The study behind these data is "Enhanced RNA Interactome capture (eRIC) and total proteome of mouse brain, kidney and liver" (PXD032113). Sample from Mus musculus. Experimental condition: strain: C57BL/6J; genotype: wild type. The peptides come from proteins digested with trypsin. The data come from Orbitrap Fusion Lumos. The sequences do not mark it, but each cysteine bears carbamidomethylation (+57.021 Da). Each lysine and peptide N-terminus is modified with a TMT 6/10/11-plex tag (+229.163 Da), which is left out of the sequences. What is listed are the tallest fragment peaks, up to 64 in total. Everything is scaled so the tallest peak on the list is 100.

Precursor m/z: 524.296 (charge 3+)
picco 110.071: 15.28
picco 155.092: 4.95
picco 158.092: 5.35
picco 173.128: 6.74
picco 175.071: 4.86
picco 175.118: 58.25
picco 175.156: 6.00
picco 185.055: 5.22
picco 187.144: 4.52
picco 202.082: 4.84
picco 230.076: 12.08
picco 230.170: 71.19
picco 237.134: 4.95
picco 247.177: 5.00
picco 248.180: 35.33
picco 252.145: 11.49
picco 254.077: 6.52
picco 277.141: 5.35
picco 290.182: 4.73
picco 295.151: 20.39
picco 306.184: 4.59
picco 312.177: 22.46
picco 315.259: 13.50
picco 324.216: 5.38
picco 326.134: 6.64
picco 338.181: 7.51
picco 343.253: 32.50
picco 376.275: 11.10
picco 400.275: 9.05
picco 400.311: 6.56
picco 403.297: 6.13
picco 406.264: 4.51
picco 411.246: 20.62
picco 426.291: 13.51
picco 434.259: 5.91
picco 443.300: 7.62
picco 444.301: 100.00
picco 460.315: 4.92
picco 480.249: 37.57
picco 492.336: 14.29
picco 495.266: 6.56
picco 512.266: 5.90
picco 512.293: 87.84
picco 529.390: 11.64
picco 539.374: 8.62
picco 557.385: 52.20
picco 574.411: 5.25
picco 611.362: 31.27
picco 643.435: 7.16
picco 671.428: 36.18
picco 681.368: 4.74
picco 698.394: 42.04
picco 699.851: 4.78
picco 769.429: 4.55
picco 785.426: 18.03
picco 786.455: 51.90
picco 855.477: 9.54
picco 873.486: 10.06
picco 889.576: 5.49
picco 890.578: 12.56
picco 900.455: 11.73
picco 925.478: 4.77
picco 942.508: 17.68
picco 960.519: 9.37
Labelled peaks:
110.071: H immonium
158.092: y1-NH3
175.071: int. SS
175.118: y1
202.082: int. ND-CO
230.076: int. ND
230.170: cleaved tag
237.134: int. VH
295.151: y2-NH3
306.184: y5^2+
312.177: y2
315.259: a1
338.181: int. TVH
343.253: b1
411.246: y3
426.291: b2-H2O
444.301: b2
495.266: y4-NH3
512.293: y4
529.390: a3
539.374: b3-H2O
557.385: b3
611.362: y5
643.435: a4
671.428: b4
681.368: y6-NH3
698.394: y6
769.429: b5-NH3
785.426: y7
786.455: b5
855.477: b6-H2O
873.486: b6
900.455: y8
942.508: b7-H2O
960.519: b7
Rank 1: LTLNDSSVTVHR
Conf.: 99%
Calculated mass: 1569.8678 Da | Matched intensity: 77% | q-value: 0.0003 | Protein: Translation factor Guf1, mitochondrial (Guf1, Q8C3X4) | Position in protein: 361-372 | Residues whose order the peaks leave open: none